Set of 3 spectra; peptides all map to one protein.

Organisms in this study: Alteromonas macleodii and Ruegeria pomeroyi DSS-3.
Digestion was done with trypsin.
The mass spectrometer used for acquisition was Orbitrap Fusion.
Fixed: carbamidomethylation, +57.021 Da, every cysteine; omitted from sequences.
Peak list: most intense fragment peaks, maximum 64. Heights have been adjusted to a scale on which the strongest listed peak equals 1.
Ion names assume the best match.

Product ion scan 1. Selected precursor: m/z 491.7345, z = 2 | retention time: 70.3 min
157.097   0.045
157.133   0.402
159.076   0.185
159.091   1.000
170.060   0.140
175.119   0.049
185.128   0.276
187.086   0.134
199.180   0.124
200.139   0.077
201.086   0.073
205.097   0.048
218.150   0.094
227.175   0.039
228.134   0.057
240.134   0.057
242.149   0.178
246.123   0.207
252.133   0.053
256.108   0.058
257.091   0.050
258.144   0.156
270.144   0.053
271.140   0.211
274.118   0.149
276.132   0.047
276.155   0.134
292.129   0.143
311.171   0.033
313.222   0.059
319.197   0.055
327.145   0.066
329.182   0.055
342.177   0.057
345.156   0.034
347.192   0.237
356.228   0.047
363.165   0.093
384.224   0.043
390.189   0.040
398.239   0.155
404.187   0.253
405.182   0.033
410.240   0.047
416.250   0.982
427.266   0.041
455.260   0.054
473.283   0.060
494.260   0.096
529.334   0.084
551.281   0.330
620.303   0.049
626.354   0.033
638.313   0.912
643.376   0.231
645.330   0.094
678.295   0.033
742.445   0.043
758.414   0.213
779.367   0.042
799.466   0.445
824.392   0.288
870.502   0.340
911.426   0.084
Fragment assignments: 159.076 b(2); 159.091 imm(W); 258.144 y(2)-H2O; 274.118 int SGF-H2O; 276.132 int GFA; 276.155 y(2); 292.129 int SGF; 327.145 b(3)-H2O; 329.182 y(3)-H2O; 345.156 b(3); 347.192 y(3); 363.165 int SGFA; 404.187 y(7)-NH3^2; 494.260 y(4); 551.281 y(5); 620.303 y(6)-H2O; 638.313 y(6); 824.392 y(7); 911.426 y(8)
ID: ASWSGFAEK
Confidence: high, 99%
Not ruled out: none close
Likely also present: IAGVNIPTAK [z=2] - 185.128 b(2); 218.150 y(2); 242.149 b(3); 319.197 y(3); 416.250 y(4); 455.260 b(5); 529.334 y(5); 643.376 y(6); 742.445 y(7); 799.466 y(8); 870.502 y(9)

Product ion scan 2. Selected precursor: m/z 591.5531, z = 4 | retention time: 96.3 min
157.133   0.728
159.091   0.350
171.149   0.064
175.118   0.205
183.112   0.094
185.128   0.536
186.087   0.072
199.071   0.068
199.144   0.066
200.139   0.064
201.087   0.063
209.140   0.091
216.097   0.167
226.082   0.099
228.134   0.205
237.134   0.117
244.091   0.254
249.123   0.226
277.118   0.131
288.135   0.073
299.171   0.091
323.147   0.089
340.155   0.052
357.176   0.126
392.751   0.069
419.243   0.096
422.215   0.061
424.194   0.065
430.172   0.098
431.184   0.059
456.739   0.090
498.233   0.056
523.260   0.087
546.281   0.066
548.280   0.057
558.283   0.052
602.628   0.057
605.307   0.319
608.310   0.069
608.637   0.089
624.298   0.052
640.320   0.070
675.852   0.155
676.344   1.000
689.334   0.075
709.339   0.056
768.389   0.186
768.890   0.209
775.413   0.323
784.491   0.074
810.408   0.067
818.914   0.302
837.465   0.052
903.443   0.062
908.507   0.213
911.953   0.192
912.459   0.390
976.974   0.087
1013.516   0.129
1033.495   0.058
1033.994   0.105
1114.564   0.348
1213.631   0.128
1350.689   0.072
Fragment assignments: 157.133 a(2); 159.091 imm(W); 175.118 y(1); 185.128 b(2); 186.087 int GQ; 200.139 int IN-CO; 209.140 int HV-CO; 216.097 int NE-CO; 226.082 int NE-H2O; 228.134 int IN; 237.134 int HV; 244.091 int NE; 288.135 int WT; 299.171 int AIN; 323.147 int GQH; 357.176 int INE; 419.243 y(3); 422.215 int GQHV; 424.194 int TGQH; 430.172 int NEW; 456.739 y(8)^2; 546.281 y(15)^3; 548.280 y(4); 605.307 y(5); 608.310 y(16)^3; 676.344 y(6); 689.334 y(18)^3; 768.389 y(14)^2; 768.890 y(14)^2 iso1; 775.413 y(7); 810.408 b(7)-H2O; 818.914 y(15)^2; 903.443 y(16)-NH3^2; 911.953 y(16)^2; 912.459 y(16)^2 iso1; 1033.495 y(18)^2; 1033.994 y(18)^2 iso1; 1114.564 y(10); 1213.631 y(11); 1350.689 b(12)
ID: LAINEWTGQHVTTHVAGEMLR
Confidence: high, 99%
Not ruled out: none close

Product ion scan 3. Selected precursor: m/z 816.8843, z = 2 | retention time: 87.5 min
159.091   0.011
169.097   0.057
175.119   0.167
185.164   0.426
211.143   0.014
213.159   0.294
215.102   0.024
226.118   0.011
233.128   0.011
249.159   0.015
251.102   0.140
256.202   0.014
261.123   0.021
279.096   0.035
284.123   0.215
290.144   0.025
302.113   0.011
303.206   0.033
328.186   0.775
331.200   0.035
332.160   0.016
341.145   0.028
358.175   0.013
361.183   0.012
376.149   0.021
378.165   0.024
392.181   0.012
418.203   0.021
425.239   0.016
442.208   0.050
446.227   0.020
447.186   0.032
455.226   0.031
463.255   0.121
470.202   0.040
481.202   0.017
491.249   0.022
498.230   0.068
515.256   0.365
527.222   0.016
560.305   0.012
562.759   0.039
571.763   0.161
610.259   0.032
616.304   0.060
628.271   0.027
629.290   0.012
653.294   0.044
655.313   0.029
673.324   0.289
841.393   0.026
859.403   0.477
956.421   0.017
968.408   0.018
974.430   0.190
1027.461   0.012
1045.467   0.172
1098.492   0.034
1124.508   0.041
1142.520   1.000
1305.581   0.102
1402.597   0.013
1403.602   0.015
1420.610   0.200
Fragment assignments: 159.091 imm(W); 169.097 int PA; 175.119 y(1); 185.164 a(2); 213.159 b(2); 215.102 int VD; 226.118 int PGA; 233.128 int YP-CO; 251.102 int DY-CO; 261.123 int YP; 279.096 int DY; 284.123 int PAD; 290.144 y(2); 302.113 int DW; 328.186 b(3); 332.160 int YPA; 341.145 int PGAD; 361.183 y(3); 376.149 int DYP; 378.165 int VDY; 418.203 y(4); 442.208 int WGTP; 447.186 int DYPA; 463.255 a(4); 470.202 int PADW; 491.249 b(4); 498.230 y(5)-NH3; 515.256 y(5); 527.222 int PADWG; 562.759 y(11)-H2O^2; 571.763 y(11)^2; 616.304 y(6); 628.271 int PADWGT; 653.294 y(12)^2; 655.313 y(7)-H2O; 673.324 y(7); 841.393 y(8)-H2O; 859.403 y(8); 956.421 y(9)-H2O; 974.430 y(9); 1027.461 y(10)-H2O; 1045.467 y(10); 1124.508 y(11)-H2O; 1142.520 y(11); 1305.581 y(12); 1402.597 y(13)-H2O; 1403.602 y(13)-H2O iso1; 1420.610 y(13)
ID: LVDYPADWGTPGADR
Confidence: high, 99%
Not ruled out: none close

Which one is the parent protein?
Glycine betaine/proline ABC transporter, periplasmic substrate-binding protein (SPO1131, Q5LUC3, Ruegeria pomeroyi).

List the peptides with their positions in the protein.
LAINEWTGQHVTTHVAGEMLR (51-71), LVDYPADWGTPGADR (171-185), ASWSGFAEK (272-280).

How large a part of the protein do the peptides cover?
The protein has 336 residues and they cover 45 of them (13%).